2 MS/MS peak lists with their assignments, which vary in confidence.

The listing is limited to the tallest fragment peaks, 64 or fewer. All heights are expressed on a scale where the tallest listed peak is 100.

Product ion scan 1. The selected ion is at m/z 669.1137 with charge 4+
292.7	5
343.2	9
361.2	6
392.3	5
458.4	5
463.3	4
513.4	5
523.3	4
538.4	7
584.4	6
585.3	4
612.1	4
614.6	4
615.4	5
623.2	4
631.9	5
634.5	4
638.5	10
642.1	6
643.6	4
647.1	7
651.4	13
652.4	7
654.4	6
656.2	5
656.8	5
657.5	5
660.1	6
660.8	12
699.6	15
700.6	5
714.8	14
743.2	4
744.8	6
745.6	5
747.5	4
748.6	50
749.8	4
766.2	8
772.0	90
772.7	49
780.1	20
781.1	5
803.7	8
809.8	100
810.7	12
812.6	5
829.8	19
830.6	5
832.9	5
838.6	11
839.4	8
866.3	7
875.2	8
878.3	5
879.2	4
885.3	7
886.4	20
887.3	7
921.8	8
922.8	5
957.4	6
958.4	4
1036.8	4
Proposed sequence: C[+57.0215]SIATDIAALVADKGFDLLDAPIKR
ID confidence: 50%
Competing matches: C[+57.0215]SIATDIAAIVADKGFDLLDAPIKR 50%
These differ only by I and L, which have the same mass.
Annotated peaks for the first candidate: 343.2 b(3)-H2O; 361.2 b(3); 513.4 y(4); 584.4 y(5); 638.5 y(18) 3+; 651.4 b(13) 2+; 699.6 y(6); 700.6 y(6) isotope; 748.6 y(21) 3+; 772.0 y(22) 3+; 780.1 y(14) 2+; 809.8 y(23) 3+; 812.6 y(7); 829.8 y(15) 2+; 838.6 y(24) 3+; 875.2 b(17) 2+; 886.4 y(16) 2+; 921.8 y(17) 2+

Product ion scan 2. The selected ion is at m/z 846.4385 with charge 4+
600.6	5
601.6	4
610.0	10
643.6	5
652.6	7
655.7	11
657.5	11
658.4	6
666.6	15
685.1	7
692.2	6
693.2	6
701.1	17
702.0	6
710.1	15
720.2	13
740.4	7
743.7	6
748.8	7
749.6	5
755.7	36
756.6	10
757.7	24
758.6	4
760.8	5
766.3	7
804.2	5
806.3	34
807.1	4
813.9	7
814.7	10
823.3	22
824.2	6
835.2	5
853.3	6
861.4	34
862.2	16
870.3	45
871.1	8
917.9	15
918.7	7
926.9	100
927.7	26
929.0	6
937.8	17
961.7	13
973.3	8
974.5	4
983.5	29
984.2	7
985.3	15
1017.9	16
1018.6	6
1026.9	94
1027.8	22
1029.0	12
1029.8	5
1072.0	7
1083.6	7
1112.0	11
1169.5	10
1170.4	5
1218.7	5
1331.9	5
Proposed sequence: GLEMASKNSQDGISLIQTAEGALTETHAILQR
ID confidence: 75%
Competing matches: GLEM[+15.9949]ASKNAQDGISLIQTAEGALTETHAILQR 25%
More than one sequence is compatible with the scan.
Annotated peaks for the first candidate: 610.0 b(12) 2+; 655.7 y(12) 2+ or y(18) 3+; 666.6 b(13) 2+; 710.1 b(14) 2+; 720.2 y(13) 2+; 755.7 y(14) 2+; 806.3 y(15) 2+; 823.3 b(16) 2+; 870.3 y(16) 2+; 926.9 y(17) 2+; 937.8 b(18) 2+; 973.3 b(19) 2+; 983.5 y(18) 2+; 1026.9 y(19) 2+; 1112.0 y(21) 2+; 1169.5 y(22) 2+; 1218.7 b(12)

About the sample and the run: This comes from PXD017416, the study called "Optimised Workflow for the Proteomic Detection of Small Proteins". The origin of the sample is Bacillus subtilis subsp. subtilis str. 168. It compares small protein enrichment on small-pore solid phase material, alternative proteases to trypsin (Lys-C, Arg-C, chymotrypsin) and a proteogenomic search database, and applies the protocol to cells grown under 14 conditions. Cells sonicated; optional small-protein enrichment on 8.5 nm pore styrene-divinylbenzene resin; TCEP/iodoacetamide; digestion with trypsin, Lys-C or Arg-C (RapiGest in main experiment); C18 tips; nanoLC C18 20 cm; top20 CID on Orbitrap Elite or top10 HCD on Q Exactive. The sample: strain: 168 trp+; material: cells (intracellular proteins); extract: Arg-C digest; method: LTQ Orbitrap Elite, CID. The digesting enzyme was trypsin. The method of fragmentation was CID. Fragments were measured at unit resolution, so match them within 0.5 m/z.